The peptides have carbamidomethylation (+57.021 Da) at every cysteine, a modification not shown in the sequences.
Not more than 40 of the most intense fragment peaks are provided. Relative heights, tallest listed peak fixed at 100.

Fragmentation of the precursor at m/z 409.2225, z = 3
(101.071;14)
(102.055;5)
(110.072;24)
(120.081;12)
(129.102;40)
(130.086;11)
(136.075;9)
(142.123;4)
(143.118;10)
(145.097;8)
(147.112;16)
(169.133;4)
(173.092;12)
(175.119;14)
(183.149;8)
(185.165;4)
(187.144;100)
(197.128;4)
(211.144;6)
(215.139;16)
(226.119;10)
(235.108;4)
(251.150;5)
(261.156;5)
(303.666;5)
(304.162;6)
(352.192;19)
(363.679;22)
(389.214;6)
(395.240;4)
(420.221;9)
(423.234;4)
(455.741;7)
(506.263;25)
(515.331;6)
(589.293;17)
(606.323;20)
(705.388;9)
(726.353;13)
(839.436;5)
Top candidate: TLTALHAEGANK, 99%
PTMs: none | Elemental formula: C52H88N16O18 | Monoisotopic mass: 1224.6463 Da | Error: -0.5 ppm | Share of listed intensity explained: 69% | Cleavages seen: 8 of 11 | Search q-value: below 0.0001 | Observed mass: 1224.646 Da
Explained peaks:
(101.071;14) "?"
(102.055;5) "immonium E"
(110.072;24) "immonium H"
(120.081;12) "?"
(129.102;40) "y1-H2O"
(130.086;11) "y1-NH3"
(136.075;9) "?"
(142.123;4) "?"
(143.118;10) "?"
(145.097;8) "int(TA-CO)"
(147.112;16) "y1"
(169.133;4) "?"
(173.092;12) "int(TA)"
(175.119;14) "?"
(183.149;8) "?"
(185.165;4) "?"
(187.144;100) "a2"
(197.128;4) "b2-H2O"
(211.144;6) "?"
(215.139;16) "b2"
(226.119;10) "?"
(235.108;4) "?"
(251.150;5) "int(LH)"
(261.156;5) "y2"
(303.666;5) "?"
(304.162;6) "y9 3+"
(352.192;19) "?"
(363.679;22) "y7 2+"
(389.214;6) "y4"
(395.240;4) "?"
(420.221;9) "y8 2+"
(423.234;4) "int(TALH)"
(455.741;7) "y9 2+"
(506.263;25) "y10 2+"
(515.331;6) "?"
(589.293;17) "y6"
(606.323;20) "?"
(705.388;9) "?"
(726.353;13) "y7"
(839.436;5) "y8"

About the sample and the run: In terms of species, the sample is from Marchantia polymorpha. Recorded for this sample: run type: fraction series; material: thallus with rhizoids; pooled conditions: Tak-1, Tak-2, Mpfer-1, Mpmri-1; extract: strong cation exchange fractionation; fraction: SCX fraction 8. Protease for the digest: trypsin. Acquired on Q Exactive Plus with HCD.